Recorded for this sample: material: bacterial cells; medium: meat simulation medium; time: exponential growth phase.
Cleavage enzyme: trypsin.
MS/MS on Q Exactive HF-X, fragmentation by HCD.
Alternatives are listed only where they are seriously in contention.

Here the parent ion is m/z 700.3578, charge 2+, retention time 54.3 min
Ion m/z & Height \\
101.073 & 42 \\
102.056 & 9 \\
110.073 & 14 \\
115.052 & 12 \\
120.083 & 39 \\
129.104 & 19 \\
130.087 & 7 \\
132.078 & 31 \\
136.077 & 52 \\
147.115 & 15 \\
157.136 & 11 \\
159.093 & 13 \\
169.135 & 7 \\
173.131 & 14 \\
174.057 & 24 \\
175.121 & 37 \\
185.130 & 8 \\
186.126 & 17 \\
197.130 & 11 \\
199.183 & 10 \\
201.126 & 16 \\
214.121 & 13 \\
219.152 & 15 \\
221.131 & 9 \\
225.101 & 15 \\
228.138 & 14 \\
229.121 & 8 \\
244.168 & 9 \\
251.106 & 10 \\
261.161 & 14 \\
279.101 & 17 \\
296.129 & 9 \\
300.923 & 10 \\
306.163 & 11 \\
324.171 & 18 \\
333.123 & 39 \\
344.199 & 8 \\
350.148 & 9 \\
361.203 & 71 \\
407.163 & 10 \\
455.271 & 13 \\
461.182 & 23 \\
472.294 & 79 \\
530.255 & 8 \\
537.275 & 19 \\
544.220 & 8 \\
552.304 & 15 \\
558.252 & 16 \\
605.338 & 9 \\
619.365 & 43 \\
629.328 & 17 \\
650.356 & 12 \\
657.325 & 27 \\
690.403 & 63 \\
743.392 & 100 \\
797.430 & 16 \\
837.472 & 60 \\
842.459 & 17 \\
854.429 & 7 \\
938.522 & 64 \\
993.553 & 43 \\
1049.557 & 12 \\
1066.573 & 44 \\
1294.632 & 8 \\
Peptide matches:
1. YDQPVFLFENK 0.99
Molecular formula: C67H94N14O19 | Theoretical neutral mass: 1398.6820 Da | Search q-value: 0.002 | Order not fixed by the main ion series: Y1-D2, P4-V5, F8-E9
Peak identities:
| m/z | ion |
|---|---|
| 101.073 | imm Q |
| 102.056 | imm E |
| 120.083 | imm F |
| 129.104 | y_1-H2O |
| 130.087 | y_1-NH3 |
| 136.077 | imm Y |
| 147.115 | y_1 |
| 251.106 | a_2 |
| 261.161 | y_2 |
| 279.101 | b_2 |
| 407.163 | b_3 |
| 537.275 | y_4 |
| 552.304 | y_9-H2O 2+ |
| 650.356 | y_5 |
| 797.430 | y_6 |
| 993.553 | y_8 |